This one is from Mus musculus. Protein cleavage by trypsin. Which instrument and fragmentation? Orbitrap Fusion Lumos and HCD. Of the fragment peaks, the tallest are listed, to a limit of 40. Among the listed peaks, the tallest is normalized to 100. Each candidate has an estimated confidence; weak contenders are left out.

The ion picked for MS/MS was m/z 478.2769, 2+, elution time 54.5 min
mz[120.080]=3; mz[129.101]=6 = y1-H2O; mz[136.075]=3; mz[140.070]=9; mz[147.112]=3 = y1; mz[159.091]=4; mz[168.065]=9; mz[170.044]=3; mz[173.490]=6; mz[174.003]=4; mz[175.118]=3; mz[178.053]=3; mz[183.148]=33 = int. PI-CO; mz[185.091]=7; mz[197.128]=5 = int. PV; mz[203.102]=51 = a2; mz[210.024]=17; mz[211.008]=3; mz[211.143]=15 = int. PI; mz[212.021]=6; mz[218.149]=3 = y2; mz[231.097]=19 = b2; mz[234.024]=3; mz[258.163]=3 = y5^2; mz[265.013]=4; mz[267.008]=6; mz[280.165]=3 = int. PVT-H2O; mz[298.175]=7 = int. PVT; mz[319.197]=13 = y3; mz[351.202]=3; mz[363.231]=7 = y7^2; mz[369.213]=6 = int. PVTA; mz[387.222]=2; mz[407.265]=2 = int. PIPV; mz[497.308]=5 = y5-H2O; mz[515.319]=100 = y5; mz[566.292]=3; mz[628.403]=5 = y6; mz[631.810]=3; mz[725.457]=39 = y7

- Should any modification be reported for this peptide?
  No reportable modification.

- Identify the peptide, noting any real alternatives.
  TEPIPVTAK
Chance of being right: 0.99